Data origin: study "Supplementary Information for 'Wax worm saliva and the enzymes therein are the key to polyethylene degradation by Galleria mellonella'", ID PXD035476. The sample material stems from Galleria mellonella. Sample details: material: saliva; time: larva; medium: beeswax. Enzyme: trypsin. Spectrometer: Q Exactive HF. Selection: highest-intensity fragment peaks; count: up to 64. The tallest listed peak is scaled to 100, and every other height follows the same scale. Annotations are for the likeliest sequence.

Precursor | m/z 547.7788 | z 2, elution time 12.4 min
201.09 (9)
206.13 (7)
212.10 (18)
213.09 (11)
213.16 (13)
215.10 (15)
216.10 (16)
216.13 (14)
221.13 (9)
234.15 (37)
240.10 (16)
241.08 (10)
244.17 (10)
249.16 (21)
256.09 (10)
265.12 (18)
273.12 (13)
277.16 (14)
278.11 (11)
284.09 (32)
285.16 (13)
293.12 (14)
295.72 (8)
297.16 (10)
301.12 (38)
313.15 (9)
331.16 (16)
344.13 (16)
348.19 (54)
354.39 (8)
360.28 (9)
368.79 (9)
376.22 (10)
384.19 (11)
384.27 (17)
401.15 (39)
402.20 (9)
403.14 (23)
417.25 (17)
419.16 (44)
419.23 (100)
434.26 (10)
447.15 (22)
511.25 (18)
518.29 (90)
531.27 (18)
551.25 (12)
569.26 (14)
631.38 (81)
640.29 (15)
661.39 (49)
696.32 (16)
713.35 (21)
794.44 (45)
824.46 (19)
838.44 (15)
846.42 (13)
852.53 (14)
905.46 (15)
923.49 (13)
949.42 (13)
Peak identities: 213.16: int(LV) | 216.13: y2-H2O | 234.15: y2 | 249.16: int(YL-CO) | 265.12: int(EY-CO) | 273.12: a3 | 277.16: int(YL) | 284.09: b3-NH3 | 285.16: int(VAN) | 293.12: int(EY) | 301.12: b3 | 331.16: y3-NH3 | 348.19: y3 | 376.22: int(YLV) | 402.20: y4-NH3 | 419.23: y4 | 447.15: b4-NH3 | 518.29: y5 | 631.38: y6 | 794.44: y7 | 923.49: y8
Hits:
  GNEYLVANSK [99%]
PTMs: none
Molecular formula: C47H75N13O17
Calculated monoisotopic mass: 1093.5404 Da
Error: +2.4 ppm
Cleavages seen: 7 of 9
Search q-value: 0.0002